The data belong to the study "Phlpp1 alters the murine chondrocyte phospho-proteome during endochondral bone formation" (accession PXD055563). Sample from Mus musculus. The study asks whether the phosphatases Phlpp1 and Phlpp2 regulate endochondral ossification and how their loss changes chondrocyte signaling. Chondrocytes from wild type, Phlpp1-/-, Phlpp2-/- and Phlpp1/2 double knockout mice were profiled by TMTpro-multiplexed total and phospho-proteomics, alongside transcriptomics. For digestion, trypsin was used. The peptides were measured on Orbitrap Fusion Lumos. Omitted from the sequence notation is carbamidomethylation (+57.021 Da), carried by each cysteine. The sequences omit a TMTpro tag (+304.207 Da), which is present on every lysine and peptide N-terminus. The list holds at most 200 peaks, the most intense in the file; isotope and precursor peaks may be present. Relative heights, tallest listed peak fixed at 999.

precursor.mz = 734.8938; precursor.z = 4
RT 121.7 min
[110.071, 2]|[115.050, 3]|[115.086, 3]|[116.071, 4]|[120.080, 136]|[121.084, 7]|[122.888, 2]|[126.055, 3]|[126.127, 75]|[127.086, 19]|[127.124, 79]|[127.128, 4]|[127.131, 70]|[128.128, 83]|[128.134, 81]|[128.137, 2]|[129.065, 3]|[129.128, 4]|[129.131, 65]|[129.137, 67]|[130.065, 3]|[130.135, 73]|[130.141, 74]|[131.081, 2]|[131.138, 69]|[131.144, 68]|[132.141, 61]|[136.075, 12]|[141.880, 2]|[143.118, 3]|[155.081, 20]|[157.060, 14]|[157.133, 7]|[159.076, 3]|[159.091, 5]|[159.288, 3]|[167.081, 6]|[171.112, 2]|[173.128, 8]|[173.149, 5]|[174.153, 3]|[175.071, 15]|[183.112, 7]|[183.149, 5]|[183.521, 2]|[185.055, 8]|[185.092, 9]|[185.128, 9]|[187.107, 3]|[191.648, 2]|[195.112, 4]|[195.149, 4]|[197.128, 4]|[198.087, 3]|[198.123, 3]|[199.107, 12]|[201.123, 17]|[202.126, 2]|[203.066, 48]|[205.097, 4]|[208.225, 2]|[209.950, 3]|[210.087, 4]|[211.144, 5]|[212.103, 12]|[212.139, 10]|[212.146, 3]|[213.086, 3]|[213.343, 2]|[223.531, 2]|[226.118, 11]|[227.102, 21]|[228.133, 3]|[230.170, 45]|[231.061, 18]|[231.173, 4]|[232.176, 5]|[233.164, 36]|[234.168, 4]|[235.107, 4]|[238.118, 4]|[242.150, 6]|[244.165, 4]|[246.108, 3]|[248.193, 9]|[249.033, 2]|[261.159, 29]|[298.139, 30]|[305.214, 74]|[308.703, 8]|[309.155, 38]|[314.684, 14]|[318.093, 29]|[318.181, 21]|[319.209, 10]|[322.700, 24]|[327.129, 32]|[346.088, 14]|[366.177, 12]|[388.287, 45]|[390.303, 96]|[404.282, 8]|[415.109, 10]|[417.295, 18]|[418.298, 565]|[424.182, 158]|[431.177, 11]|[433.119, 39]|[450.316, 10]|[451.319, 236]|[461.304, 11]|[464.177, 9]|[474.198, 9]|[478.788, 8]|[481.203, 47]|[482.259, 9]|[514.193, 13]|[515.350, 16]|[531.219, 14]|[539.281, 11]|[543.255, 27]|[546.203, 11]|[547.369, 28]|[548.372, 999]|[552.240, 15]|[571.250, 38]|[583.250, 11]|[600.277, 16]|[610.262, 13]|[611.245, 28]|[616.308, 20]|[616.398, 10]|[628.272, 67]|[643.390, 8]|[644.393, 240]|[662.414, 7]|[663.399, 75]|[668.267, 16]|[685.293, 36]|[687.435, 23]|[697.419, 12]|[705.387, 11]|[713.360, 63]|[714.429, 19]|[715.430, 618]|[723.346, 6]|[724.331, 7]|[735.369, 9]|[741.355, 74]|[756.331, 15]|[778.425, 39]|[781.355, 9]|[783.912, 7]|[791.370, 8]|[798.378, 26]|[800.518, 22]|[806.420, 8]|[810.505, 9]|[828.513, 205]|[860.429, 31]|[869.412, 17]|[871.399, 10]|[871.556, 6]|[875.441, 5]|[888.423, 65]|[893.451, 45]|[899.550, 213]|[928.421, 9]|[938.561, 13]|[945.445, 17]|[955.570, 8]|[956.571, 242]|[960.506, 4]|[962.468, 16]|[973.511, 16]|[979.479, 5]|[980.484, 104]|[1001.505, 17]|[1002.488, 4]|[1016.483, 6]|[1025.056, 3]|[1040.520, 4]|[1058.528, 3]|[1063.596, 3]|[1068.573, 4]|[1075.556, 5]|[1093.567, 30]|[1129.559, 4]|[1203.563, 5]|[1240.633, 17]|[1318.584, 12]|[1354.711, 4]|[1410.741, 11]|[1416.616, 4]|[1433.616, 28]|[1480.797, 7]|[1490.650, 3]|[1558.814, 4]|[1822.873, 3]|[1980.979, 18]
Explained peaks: y1 +K = 451.32 | y2 +P = 548.37 | y3 +D = 663.40 | y4 +D = 778.43 | y5 +D = 893.45 | y6 +S = 980.48 | y7 +L = 1093.57 | y8 +F = 1240.63 | y10 +GL = 1410.74 | y15 = 1980.98 | b1 +I = 418.30 | b2 +P = 515.35 | b3 +E = 644.39 | b4 +A = 715.43 | b5 +L = 828.51 | b6 +A = 899.55 | b7 +G = 956.57 | y5-18 = 875.44 | y6-18 = 962.47 | y7-18 = 1075.56 | b4-18 = 697.42 | b5-18 = 810.51 | b7-18 = 938.56 | a1 = 390.30 | a3 = 616.40 | a4 = 687.44 | a5 = 800.52 | a6 = 871.56 | GP-28 internal = 127.09 | AG internal = 129.07 | GL-28 internal = 143.12 | GP internal = 155.08 | AL-28 internal = 157.13 | GL internal = 171.11 | LS-28 internal = 173.13 | SD-28 internal = 175.07 | LS-18 internal = 183.11 | SD-18 internal = 185.06 | DP-28 internal = 185.09 | AL internal = 185.13 | PP internal = 195.11 | PE-28 internal = 199.11 | LS internal = 201.12 | SD internal = 203.07 | FG internal = 205.10 | PN internal = 212.10 | DP internal = 213.09 | AGP internal = 226.12 | PE internal = 227.10 | DD internal = 231.06 | LF-28 internal = 233.16 | LAG internal = 242.15 | LF internal = 261.16 | PEA internal = 298.14 | PPN internal = 309.16 | SDD internal = 318.09 | FGL internal = 318.18 | PND internal = 327.13 | DDD internal = 346.09 | GPPN internal = 366.18 | PPND internal = 424.18 | LSDD internal = 431.18 | SDDD internal = 433.12 | PNDF internal = 474.20 | PEALA internal = 482.26 | PNDFG internal = 531.22 | PEALAG internal = 539.28 | PPNDF internal = 571.25 | PPNDFG internal = 628.27 | immonium F = 120.08 | cleaved tag = 305.21 | reporter = 126.13 | reporter = 127.12 | reporter = 127.13 | reporter = 127.13 | reporter = 128.13 | reporter = 128.13 | reporter = 128.14 | reporter = 129.13 | reporter = 129.13 | reporter = 129.14 | reporter = 130.14 | reporter = 130.14 | reporter = 131.14 | reporter = 131.14 | reporter = 132.14 | immonium F iso1 = 121.08 | LS internal iso1 = 202.13 | LF-28 internal iso1 = 234.17
Top hit: IPEALAGPPNDFGLFLSDDDPK
Probability correct: 0.99
Error: -0.1 ppm
Intensity explained: 82%
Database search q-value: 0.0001
From protein: Talin-1 (Tln1, P26039)
Location: 36-57
Organism: Mus musculus
Neutral mass: 2935.546 Da